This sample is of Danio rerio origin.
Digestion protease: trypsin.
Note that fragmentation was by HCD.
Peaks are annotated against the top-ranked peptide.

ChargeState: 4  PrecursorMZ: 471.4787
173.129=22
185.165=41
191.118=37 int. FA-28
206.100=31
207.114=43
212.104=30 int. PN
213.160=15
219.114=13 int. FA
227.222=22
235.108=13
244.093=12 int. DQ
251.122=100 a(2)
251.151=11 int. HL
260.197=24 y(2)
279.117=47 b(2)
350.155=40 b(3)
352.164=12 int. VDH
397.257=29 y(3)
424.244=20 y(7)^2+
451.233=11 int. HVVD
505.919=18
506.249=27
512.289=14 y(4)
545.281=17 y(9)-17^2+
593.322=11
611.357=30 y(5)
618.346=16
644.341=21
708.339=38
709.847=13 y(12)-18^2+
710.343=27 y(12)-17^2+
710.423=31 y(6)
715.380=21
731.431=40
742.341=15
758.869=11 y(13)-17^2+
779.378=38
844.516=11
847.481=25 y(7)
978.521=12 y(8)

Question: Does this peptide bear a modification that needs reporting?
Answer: No modification to report.

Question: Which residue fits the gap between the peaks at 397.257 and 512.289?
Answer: That is a gap of 115.032, so it matches aspartate (D) (residue mass 115.027).

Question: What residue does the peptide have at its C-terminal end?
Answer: Lysine, written K.

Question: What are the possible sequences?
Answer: {"MFAPNTDQMHVVDHLK": "high"}